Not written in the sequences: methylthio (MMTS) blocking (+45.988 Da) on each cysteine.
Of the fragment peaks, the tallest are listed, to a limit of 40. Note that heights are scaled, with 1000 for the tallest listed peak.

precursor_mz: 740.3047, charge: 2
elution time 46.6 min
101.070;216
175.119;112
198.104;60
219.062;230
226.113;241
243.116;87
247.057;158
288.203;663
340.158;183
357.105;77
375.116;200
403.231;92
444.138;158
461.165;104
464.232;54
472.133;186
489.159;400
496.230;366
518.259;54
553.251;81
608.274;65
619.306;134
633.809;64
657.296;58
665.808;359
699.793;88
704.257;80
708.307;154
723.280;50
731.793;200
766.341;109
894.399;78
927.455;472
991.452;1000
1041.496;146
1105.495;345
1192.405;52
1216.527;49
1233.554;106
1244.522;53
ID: CPQNPQM[+15.9949]TDDLR (possible, 50%); else CPQNPQM[+15.9949]TDDIR (possible, 50%)
I/L variants: identical fragment masses.
Neutral mass: 1478.595 Da
Interpreted peaks (top candidate): 101.070: imm(Q); 175.119: y_1; 219.062: a_2; 247.057: b_2; 288.203: y_2; 357.105: b_3-H2O; 375.116: b_3; 403.231: y_3; 461.165: a_4; 464.232: y_8-CH4SO 2+; 472.133: b_4-NH3; 489.159: b_4; 496.230: y_8 2+; 518.259: y_4; 553.251: y_9 2+; 608.274: y_10-H2O 2+; 619.306: y_5; 633.809: y_11-CH4SO 2+; 657.296: y_11-NH3 2+; 665.808: y_11 2+; 704.257: internal PQM[+15.9949]TDD; 708.307: prec-CH4SO 2+; 731.793: prec-NH3 2+; 766.341: y_6; 894.399: y_7; 927.455: y_8-CH4SO; 991.452: y_8; 1041.496: y_9-CH4SO; 1105.495: y_9; 1192.405: b_10; 1216.527: y_10-NH3; 1233.554: y_10

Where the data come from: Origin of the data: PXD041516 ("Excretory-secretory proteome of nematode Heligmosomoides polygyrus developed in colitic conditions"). Sample species: Heligmosomoides polygyrus bakeri. Experimental condition: material: excretory-secretory products; time: L4 stage (6 days post infection). Digestion: trypsin. Measured on LTQ Orbitrap Elite.